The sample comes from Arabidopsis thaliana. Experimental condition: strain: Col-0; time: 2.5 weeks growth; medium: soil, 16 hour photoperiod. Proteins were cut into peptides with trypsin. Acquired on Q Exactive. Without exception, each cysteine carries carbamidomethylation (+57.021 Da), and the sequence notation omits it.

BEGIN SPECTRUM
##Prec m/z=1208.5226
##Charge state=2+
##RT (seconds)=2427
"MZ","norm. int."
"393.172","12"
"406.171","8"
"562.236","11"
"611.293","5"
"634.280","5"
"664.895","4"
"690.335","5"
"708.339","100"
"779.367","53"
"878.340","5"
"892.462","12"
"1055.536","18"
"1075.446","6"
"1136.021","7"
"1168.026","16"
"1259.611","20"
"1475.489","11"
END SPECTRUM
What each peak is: 611.293 -> y5, 708.339 -> y6, 779.367 -> y7, 892.462 -> y8, 1055.536 -> y9, 1259.611 -> y11, 406.171 -> b3, 634.280 -> b5, 690.335 -> y6-H2O, 878.340 -> b7-NH3, 562.236 -> PAFMD internal
Putative peptide: QYNLDNM[+15.9949]M[+15.9949]DGFYIAPAFMDK (prob. 90%)
Modified residues: oxidation on M7 and oxidation on M8 | Elemental formula: C107H154N24O34S3 | Calculated monoisotopic mass: 2415.0221 Da | Matched intensity: 81% | Bond coverage: 8 of 19 | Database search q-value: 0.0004 | Observed mass: 2415.031 Da | Order taken from the database: Q1-N3, L4-D5, N6-D9, G10-F11, A16-K20